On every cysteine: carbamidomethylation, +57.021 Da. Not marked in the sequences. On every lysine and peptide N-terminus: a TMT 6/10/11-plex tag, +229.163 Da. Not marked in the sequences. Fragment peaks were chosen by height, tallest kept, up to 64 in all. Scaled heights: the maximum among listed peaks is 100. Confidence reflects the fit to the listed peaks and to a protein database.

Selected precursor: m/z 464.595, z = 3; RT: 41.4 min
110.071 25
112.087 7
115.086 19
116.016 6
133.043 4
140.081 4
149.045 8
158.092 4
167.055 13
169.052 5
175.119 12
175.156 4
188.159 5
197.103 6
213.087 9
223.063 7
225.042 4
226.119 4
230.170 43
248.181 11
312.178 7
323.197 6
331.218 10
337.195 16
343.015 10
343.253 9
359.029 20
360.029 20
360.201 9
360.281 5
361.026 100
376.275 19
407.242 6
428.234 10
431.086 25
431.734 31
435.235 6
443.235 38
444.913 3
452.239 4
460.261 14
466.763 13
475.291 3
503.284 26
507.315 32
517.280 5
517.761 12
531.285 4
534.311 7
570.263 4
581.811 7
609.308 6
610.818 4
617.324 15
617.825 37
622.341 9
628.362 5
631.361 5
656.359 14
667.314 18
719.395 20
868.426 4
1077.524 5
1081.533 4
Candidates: {"TEGRPDMK": "very high"}
Calculated mass: 1390.7644 Da | Intensity explained: 31% | Bonds covered: 7 of 7 | From protein: Apolipoprotein M (APOM, F1MYX2) | Residues: 141-148 | Neutral mass: 1390.763 Da
Ion assignments: intact tag = 230.170, b6^2+ = 443.235, y2 = 507.315, y4 = 719.395, y1 = 376.275, b4^2+ = 337.195, b2 = 460.261, b4-NH3 = 656.359, y6^2+ = 466.763, b1 = 331.218, y3 = 622.341, y4^2+ = 360.201, immonium R-NH3 = 112.087, b3 = 517.280, y7^2+ = 531.285

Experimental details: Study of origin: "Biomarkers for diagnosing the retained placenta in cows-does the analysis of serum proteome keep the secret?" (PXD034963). The analysed material came from Bos taurus. The study asked whether the serum proteome of dairy cows reveals biomarkers of retained placenta. Serum collected 12-24 h after calving from 9 cows with retained placenta and 6 with physiologic puerperium was compared by TMT-labelled LC-MS/MS, with each run holding five samples plus a pooled internal standard. Sample details: material: serum; time: 12-24 h after calving; mixed groups: retained placenta and physiologic puerperium samples plus pooled internal standard. Digest: trypsin. Instrument: Q Exactive.